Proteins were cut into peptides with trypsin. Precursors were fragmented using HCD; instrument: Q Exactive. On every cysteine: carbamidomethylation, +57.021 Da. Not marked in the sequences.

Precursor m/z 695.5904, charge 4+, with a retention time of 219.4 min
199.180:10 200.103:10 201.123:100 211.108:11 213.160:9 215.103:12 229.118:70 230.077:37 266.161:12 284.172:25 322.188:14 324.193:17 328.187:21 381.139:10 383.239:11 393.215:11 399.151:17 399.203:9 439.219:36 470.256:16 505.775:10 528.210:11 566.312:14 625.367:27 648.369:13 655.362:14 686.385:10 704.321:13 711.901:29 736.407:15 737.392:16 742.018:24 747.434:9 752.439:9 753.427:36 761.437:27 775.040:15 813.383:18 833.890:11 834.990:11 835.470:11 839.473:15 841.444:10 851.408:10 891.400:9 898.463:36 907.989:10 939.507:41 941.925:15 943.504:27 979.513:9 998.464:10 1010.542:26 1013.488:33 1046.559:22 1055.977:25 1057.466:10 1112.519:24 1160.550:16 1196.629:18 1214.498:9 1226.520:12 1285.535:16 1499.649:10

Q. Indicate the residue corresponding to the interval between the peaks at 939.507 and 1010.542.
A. A residue mass of 71.037, that of alanine (A), matches the observed gap of 71.035.

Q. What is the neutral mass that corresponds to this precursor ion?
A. From (m/z − 1.00728) × 4 we get 2778.332 Da.

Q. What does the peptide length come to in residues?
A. The peptide has 24 residues.

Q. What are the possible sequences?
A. EVLDVLDLTDHDSDMAAWQELVHK
How sure: 0.99

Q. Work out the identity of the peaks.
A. 201.123 a2; 211.108 b2-H2O; 213.160 VL internal; 215.103 DV internal; 229.118 b2; 266.161 y2-H2O; 284.172 y2; 324.193 b3-H2O; 328.187 VLD internal; 383.239 y3; 439.219 b4-H2O; 470.256 y7^2; 505.775 y8^2; 625.367 y5; 704.321 y18^3; 742.018 y19^3; 753.427 y6; 775.040 y20^3; 813.383 y21^3; 833.890 y14^2; 891.400 y15^2; 939.507 y7; 941.925 y16^2; 998.464 y17^2; 1010.542 y8; 1055.977 y18^2; 1112.519 y19^2